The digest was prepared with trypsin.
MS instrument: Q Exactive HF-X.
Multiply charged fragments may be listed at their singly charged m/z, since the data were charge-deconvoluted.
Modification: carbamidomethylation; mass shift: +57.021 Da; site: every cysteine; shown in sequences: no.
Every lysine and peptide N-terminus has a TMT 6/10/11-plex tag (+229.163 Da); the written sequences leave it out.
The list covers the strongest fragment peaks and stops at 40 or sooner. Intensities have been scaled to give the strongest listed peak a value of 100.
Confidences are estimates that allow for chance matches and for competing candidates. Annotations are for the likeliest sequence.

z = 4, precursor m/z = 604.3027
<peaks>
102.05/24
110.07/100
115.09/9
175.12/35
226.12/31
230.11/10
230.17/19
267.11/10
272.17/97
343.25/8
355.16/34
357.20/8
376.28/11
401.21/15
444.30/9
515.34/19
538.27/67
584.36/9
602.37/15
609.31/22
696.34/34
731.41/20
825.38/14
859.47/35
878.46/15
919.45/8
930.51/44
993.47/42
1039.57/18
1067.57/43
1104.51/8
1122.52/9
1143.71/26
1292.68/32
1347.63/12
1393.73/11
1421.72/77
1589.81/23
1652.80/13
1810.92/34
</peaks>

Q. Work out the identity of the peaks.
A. 102.05 -> immonium E | 110.07 -> immonium H | 175.12 -> y(1) | 226.12 -> internal-PQ | 230.17 -> cleaved tag | 267.11 -> internal-HE | 272.17 -> y(2) | 343.25 -> b(1) | 355.16 -> internal-PQE | 401.21 -> y(3) | 444.30 -> b(2) | 515.34 -> b(3) | 538.27 -> y(4) | 584.36 -> b(4)-H2O | 602.37 -> b(4) | 609.31 -> y(5) | 696.34 -> y(6) | 731.41 -> b(5) | 825.38 -> y(7) | 859.47 -> b(6) | 930.51 -> b(7) | 993.47 -> y(9) | 1039.57 -> a(8) | 1067.57 -> b(8) | 1104.51 -> y(10)-H2O | 1122.52 -> y(10) | 1292.68 -> b(10) | 1347.63 -> y(12) | 1393.73 -> a(11) | 1421.72 -> b(11) | 1589.81 -> b(13)

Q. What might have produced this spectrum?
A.
#1 LTASEQAHPQEPAESAHEPR - near certain